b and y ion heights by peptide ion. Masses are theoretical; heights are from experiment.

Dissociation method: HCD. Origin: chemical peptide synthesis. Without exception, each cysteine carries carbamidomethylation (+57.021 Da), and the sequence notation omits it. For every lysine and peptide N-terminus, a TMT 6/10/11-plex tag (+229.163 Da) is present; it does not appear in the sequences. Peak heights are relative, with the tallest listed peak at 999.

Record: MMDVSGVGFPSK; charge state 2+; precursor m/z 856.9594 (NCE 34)
	560.361 | 999 y3
	607.278 | 849 b3
	764.450 | 410 y5
	361.211 | 290 b1
	1153.558 | 260 b9
	706.347 | 230 b4
	850.400 | 230 b6
	1007.572 | 230 y8
	949.468 | 220 b7
	376.276 | 210 y1
	1006.490 | 210 b8
	1106.641 | 210 y9
	793.379 | 160 b5
	492.251 | 150 b2
	920.540 | 150 y7
	863.519 | 80 y6
	1221.668 | 70 y10
	1352.708 | 70 y11
	463.308 | 30 y2
	1337.643 | 10 b11

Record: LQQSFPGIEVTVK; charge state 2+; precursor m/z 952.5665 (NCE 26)
	833.472 | 999 b5
	1071.661 | 969 y8
	376.276 | 639 y1
	343.254 | 320 b1
	686.403 | 310 b4
	471.313 | 280 b2
	576.392 | 280 y3
	599.371 | 280 b3
	675.460 | 230 y4
	475.344 | 200 y2
	804.503 | 190 y5
	1305.762 | 180 y10
	1100.630 | 160 b8
	1218.729 | 160 y9
	1229.673 | 160 b9
	1528.857 | 140 b12
	1328.741 | 120 b10
	1561.879 | 120 y12
	1433.820 | 110 y11
	1429.789 | 100 b11
	974.608 | 70 y7
	536.334 | 30 y8++
	781.443 | 30 y12++

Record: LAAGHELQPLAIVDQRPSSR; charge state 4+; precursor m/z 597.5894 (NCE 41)
	542.350 | 999 b4
	404.729 | 759 b6++
	365.701 | 709 y6++
	340.208 | 669 b5++
	669.878 | 420 y12++
	446.236 | 250 y4
	485.328 | 180 b3
	461.271 | 150 b7++
	564.810 | 130 y10++
	679.409 | 130 b5
	175.119 | 110 y1
	414.291 | 110 b2
	525.301 | 100 b8++
	621.352 | 100 y11++
	730.395 | 100 y6
	343.254 | 90 b1
	808.451 | 90 b6
	529.291 | 50 y9++
	790.449 | 50 y14++
	223.622 | 30 y4++
	733.907 | 30 y13++
	921.536 | 30 b7
	262.151 | 20 y2
	472.749 | 20 y8++
	573.827 | 20 b9++
	845.422 | 20 y7
	854.971 | 20 y15++
	944.491 | 20 y8
	1049.594 | 20 b8
	301.672 | 10 y5++
	423.215 | 10 y7++
	602.337 | 10 y5

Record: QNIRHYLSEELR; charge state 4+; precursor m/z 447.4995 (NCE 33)
	439.762 | 999 b5++
	521.293 | 809 b6++
	633.320 | 639 y5
	371.232 | 280 b4++
	288.203 | 240 y2
	417.246 | 210 y3
	546.288 | 180 y4
	175.119 | 150 y1
	577.835 | 100 b7++
	293.510 | 70 b5+++
	414.570 | 60 b8+++
	741.457 | 60 b4
	746.404 | 60 y6
	347.865 | 30 b6+++
	472.272 | 30 b2
	621.351 | 30 b8++
	685.873 | 30 b9++
	358.229 | 20 b1
	457.584 | 10 b9+++
	585.356 | 10 b3
	601.817 | 10 y9++
	878.516 | 10 b5

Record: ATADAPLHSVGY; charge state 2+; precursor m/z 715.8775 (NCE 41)
	588.319 | 999 b4
	659.356 | 869 b5
	869.493 | 460 b7
	756.409 | 340 b6
	402.255 | 100 b2
	301.207 | 90 b1
	473.292 | 70 b3
	239.103 | 30 y2
	182.081 | 20 y1
	503.780 | 20 b8++
	547.296 | 20 b9++
	562.262 | 10 y5

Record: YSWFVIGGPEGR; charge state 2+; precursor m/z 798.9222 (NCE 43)
	232.140 | 999 y2
	480.266 | 819 b2
	393.234 | 769 b1
	813.413 | 709 b4
	666.345 | 629 b3
	175.119 | 480 y1
	572.279 | 350 y6
	912.482 | 310 b5
	685.363 | 240 y7
	515.257 | 220 y5
	931.500 | 180 y9
	458.236 | 170 y4
	784.431 | 170 y8
	1204.611 | 130 y11
	1117.579 | 100 y10
	361.183 | 50 y3
	1025.566 | 50 b6
	1082.587 | 30 b7
	1139.609 | 30 b8

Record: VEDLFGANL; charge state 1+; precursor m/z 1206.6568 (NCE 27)
	573.308 | 999 b3
	833.461 | 849 b5
	961.519 | 729 b7
	686.392 | 669 b4
	1075.562 | 480 b8
	890.482 | 420 b6
	458.281 | 240 b2
	329.239 | 170 b1
	521.272 | 30 y5
	634.356 | 20 y6
	878.425 | 20 y8
	246.145 | 10 y2

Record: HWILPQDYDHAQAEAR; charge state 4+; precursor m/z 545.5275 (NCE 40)
	367.229 | 999 b1
	553.308 | 669 b2
	645.331 | 320 y6
	782.390 | 310 y7
	175.119 | 280 y1
	246.156 | 270 y2
	666.393 | 260 b3
	277.158 | 250 b2++
	574.294 | 170 y5
	446.236 | 140 y4
	1175.508 | 120 y10
	897.417 | 110 y8
	391.699 | 80 y7++
	1060.481 | 80 y9
	700.813 | 60 y12++
	333.700 | 50 b3++
	588.257 | 50 y10++
	375.199 | 40 y3
	530.744 | 40 y9++
	779.477 | 40 b4
	449.212 | 30 y8++
	652.287 | 30 y11++
	184.118 | 20 b1++
	1303.566 | 20 y11
	390.242 | 10 b4++
	467.544 | 10 y12+++

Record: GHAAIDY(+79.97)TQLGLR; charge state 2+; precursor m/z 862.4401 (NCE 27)
	794.436 | 999 b6
	930.444 | 789 y7
	175.119 | 769 y1
	495.288 | 679 b3
	424.251 | 639 b2
	566.325 | 490 b4
	345.224 | 360 y3
	287.192 | 350 b1
	1229.593 | 350 y10
	679.409 | 310 b5
	719.348 | 290 y12++
	1300.630 | 250 y11
	1045.471 | 240 y8
	1158.555 | 240 y9
	1549.761 | 190 b12
	458.309 | 180 y4
	718.842 | 180 b11++
	1379.656 | 120 b10
	288.203 | 100 y2
	633.789 | 100 b9++
	1266.572 | 90 b9
	586.367 | 80 y5
	687.415 | 80 y6
	690.332 | 70 b10++
	775.384 | 70 b12++
	1037.465 | 50 b7
	1138.513 | 40 b8

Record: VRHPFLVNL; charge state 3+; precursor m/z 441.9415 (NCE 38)
	433.764 | 999 b5++
	490.306 | 779 b6++
	539.840 | 180 b7++
	596.861 | 170 b8++
	132.102 | 120 y1
	360.229 | 110 b4++
	605.366 | 110 y5
	311.703 | 100 b3++
	485.340 | 80 b2
	246.145 | 40 y2
	622.399 | 40 b3
	979.604 | 40 b6
	866.520 | 30 b5
	329.239 | 20 b1
	243.174 | 10 b2++

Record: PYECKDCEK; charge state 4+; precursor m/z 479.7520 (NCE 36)
	376.276 | 999 y1
	649.336 | 669 y6++
	490.286 | 659 b2
	713.857 | 639 y7++
	569.321 | 569 y5++
	665.349 | 559 y3
	505.318 | 539 y2
	780.376 | 420 y4
	619.329 | 170 b3
	568.812 | 160 b5++
	379.883 | 80 y5+++
	433.226 | 40 y6+++
	795.389 | 40 y8++

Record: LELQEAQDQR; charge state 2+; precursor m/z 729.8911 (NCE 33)
	303.178 | 999 y2
	1156.605 | 529 b8
	472.297 | 190 b2
	842.482 | 180 b5
	343.254 | 130 b1
	713.440 | 130 b4
	1116.528 | 120 y9
	585.381 | 110 b3
	913.519 | 110 b6
	175.119 | 90 y1
	617.300 | 90 y5
	987.485 | 90 y8
	1041.578 | 60 b7
	874.401 | 50 y7
	746.343 | 40 y6
	1284.663 | 40 b9
	418.204 | 20 y3
	546.263 | 20 y4